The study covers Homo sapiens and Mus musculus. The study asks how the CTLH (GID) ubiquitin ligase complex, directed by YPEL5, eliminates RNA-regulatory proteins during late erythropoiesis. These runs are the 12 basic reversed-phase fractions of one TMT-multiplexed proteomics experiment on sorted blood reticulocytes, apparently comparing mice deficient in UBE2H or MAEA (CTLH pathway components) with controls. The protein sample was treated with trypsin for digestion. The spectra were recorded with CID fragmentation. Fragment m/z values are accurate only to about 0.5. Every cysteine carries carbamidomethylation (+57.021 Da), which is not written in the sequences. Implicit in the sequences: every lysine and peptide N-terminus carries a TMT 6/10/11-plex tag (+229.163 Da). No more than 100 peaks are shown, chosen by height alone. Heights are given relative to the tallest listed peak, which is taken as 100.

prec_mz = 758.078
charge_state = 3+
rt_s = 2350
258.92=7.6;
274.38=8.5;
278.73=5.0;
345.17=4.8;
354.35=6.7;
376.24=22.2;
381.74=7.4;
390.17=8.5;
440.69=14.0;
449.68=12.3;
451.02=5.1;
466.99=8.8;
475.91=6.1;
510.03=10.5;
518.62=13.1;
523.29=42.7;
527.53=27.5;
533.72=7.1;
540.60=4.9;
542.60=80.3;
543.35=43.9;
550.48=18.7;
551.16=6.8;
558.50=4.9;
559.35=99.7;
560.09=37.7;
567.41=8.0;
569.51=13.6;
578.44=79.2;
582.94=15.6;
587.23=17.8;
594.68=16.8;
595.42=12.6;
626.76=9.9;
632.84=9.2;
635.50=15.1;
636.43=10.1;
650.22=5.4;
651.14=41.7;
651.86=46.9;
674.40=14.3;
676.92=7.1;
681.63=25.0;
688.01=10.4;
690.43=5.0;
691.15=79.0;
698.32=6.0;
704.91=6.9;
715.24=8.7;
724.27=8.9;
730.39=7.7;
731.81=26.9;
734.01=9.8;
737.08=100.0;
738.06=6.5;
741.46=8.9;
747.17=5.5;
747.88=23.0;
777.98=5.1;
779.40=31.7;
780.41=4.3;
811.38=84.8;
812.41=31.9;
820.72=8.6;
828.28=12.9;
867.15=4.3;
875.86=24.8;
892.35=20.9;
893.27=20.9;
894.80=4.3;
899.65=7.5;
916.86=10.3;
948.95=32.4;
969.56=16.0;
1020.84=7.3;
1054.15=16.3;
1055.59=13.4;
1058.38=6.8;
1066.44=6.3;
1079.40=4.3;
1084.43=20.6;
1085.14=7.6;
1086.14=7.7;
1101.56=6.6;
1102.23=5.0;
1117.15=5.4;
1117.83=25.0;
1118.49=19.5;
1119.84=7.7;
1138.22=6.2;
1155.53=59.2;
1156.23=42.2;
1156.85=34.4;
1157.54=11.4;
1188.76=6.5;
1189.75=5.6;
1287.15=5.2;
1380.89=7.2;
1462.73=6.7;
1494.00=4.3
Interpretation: LMISHSADAPQIQQM[Oxidation]K (very strong)
Theoretical neutral mass: 2271.2121 Da
Share of listed intensity explained: 49%
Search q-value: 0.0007
Protein: Spectrin alpha chain, erythrocytic 1 (Spta1, P08032)
Location: 328-343
Observed mass: 2271.212 Da
Assignments: y1 (376.24), y2 (523.29), y3 (651.14), y4 (779.40), y4++ (390.17), y5 (892.35), y7 (1117.83), y8 (1188.76), y10++ (688.01), y11++ (731.81), b3 (587.23), b4 (674.40), b6++ (449.68), b7 (969.56), b8 (1084.43), b8++ (542.60), b9 (1155.53), b9++ (578.44), b10++ (626.76), b11++ (691.15), b12++ (747.88), b14++ (875.86), b15++ (948.95), a3 (559.35), b9-H2O++ or b3-H2O (569.51), b5 or b13++ (811.38), y4 iso1 (780.41), y8 iso1 (1189.75)